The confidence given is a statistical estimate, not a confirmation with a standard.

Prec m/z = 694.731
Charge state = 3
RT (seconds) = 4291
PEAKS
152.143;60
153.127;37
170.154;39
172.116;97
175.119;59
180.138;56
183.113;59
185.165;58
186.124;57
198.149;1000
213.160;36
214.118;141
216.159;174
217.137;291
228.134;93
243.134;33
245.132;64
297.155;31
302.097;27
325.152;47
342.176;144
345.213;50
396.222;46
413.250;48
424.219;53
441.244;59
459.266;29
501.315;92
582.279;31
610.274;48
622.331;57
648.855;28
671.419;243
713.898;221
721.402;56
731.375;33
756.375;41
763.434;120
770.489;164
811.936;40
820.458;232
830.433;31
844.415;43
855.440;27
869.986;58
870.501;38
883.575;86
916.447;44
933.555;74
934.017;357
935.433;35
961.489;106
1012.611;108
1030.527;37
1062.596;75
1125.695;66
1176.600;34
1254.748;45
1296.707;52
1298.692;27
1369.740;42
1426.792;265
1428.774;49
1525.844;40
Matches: no confident match
Precursor neutral mass: 2081.171 Da
Part of the spectrum fits: MLMNNLHPDVAENPHELVVYGGIGR (4+, m/z 694.60): y1+ at 175.119, b2+ at 245.132, y5+ at 459.266, y6+ at 622.331, y7+ at 721.402, y9+ at 933.555, y10+ at 1062.596, y12+ at 1296.707

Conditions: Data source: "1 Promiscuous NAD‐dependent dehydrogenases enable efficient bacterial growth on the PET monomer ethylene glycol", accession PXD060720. Origin (species): Paracoccus denitrificans SD1. The sample: material: cells. The protein sample was treated with trypsin for digestion. MS instrument: Orbitrap Exploris 480 | fragmentation: HCD.